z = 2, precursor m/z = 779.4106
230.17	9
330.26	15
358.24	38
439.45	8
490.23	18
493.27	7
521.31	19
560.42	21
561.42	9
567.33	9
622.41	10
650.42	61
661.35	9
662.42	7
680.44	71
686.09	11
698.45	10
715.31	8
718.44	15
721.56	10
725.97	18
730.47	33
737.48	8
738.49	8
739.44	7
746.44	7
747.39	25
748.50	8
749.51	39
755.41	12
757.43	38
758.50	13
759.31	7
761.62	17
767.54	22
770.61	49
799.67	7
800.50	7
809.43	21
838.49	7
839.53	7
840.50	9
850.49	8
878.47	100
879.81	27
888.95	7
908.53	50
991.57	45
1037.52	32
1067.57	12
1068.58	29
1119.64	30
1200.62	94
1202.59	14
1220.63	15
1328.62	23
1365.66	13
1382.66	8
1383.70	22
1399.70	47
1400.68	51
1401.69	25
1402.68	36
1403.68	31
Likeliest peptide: (+229.16)-QYEVEIQTYR
Match probability: 99%
Mods: a TMT 6/10/11-plex tag on the N-terminus | Backbone bonds with an ion: 9 of 9 | Species: Homo sapiens | Observed mass: 1556.807 Da | Order taken from the database: none
Interpreted peaks: y3 439.45; y4 567.33; y5 680.44; y6 809.43; y7 908.53; y8 1037.52; y9 1200.62; b1 358.24; b2 521.31; b3 650.42; b4 749.51; b5 878.47; b6 991.57; b7 1119.64; b8 1220.63; b9 1383.70; b8-H2O 1202.59; b9-H2O 1365.66; a1 330.26; a2 493.27; a3 622.41; a5 850.49; precursor-H2O^2+ 770.61

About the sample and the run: Material from Homo sapiens was analysed. Digest: trypsin. Spectra were acquired by CID fragmentation; the instrument was Orbitrap Fusion Lumos. MS2 resolution: low (0.5 m/z tolerance).